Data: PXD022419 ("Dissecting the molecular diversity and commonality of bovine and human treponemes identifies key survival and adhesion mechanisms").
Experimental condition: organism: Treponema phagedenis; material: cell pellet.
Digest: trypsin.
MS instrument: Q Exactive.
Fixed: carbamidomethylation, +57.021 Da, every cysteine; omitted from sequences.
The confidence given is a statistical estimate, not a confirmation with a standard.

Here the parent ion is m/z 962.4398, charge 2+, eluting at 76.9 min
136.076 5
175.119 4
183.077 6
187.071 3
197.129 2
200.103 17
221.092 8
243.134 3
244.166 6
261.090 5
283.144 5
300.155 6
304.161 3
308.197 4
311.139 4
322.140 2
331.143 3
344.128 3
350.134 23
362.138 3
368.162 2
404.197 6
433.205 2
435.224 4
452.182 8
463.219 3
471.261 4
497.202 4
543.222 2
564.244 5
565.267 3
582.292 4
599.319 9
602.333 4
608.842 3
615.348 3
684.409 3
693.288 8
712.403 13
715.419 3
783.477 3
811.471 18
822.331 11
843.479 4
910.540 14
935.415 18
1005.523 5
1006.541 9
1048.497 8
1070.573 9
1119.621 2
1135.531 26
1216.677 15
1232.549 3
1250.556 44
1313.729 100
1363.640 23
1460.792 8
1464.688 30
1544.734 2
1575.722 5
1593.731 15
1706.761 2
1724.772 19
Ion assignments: 175.12: y1, 304.16: y2, 433.21: y3, 564.24: y4, 693.29: y5, 822.33: y6, 935.42: y7, 1048.50: y8, 1135.53: y9, 1250.56: y10, 1363.64: y11, 1464.69: y12, 1593.73: y13, 1724.77: y14, 200.10: b2, 331.14: b3, 1232.55: y10-H2O, 1575.72: y13-H2O, 1706.76: y14-H2O, 183.08: b2-NH3, 543.22: b5-H2O, 243.13: LE internal, 261.09: ME internal, 344.13: MET-H2O internal, 362.14: MET internal
Match: AQMETIDSLLEEMEER (confidence 99%)
PTMs: none; Formula: C78H130N20O32S2; Theoretical neutral mass: 1922.8601 Da; Precursor mass error: +2.5 ppm; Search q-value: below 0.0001; Protein: Uncharacterized protein (FUT82_04485, A0A0B7GW31); Measured neutral mass: 1922.865 Da; Order taken from the database: A1-Q2
Apparently also in the isolation window: YGEIFPPIYQIVVCPK [z=2] - 221.09: b2, 244.17: y2, 350.13: b3, 404.20: y3, 463.22: b4, 602.33: y5, 715.42: y6, 843.48: y7, 1006.54: y8, 1119.62: y9, 1216.68: y10, 1313.73: y11, 1460.79: y12